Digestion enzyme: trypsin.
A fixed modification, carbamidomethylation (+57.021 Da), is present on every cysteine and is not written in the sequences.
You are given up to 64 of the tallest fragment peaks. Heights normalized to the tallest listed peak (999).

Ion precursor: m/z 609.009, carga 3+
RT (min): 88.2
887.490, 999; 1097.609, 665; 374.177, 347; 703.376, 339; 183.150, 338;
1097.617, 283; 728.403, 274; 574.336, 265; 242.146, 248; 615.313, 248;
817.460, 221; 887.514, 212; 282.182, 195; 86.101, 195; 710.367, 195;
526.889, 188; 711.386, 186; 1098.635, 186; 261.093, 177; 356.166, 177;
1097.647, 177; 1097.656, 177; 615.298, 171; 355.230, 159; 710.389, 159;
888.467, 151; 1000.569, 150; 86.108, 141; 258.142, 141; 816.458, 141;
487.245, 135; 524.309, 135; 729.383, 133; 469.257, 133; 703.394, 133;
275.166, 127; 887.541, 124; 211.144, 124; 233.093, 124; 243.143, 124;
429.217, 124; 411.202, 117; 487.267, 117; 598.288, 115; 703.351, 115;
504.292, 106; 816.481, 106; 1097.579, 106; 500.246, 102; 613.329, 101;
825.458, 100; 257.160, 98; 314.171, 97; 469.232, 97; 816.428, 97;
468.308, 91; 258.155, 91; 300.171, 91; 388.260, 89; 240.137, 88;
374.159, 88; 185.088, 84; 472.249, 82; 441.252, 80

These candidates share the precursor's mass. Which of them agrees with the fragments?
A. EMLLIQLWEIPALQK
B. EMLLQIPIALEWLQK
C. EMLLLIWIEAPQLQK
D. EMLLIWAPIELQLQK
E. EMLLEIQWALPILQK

EMLLQIPIALEWLQK (B). Per candidate, the matched b and y ions number 7 for A, 14 for B, 5 for C, 5 for D and 6 for E.

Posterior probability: 99%
Labelled peaks:
| m/z | ion |
|---|---|
| 275.166 | y2 |
| 388.260 | y3 |
| 574.336 | y4 |
| 703.376 | y5 |
| 816.458 | y6 |
| 887.490 | y7 |
| 1000.569 | y8 |
| 1097.647 | y9 |
| 261.093 | b2 |
| 374.177 | b3 |
| 487.267 | b4 |
| 615.313 | b5 |
| 728.403 | b6 |
| 825.458 | b7 |
| 257.160 | y2-18 |
| 258.142 | y2-17 |
| 356.166 | b3-18 |
| 469.257 | b4-18 |
| 598.288 | b5-17 |
| 710.389 | b6-18 |
| 711.386 | b6-17 |
| 233.093 | a2 |
| 183.150 | int. IP-28 |
| 211.144 | int. IP |
| 282.182 | int. PIA |
| 300.171 | int. WL |
| 314.171 | int. ALE |
| 411.202 | int. LEW-18 |
| 429.217 | int. LEW |
| 524.309 | int. PIALE |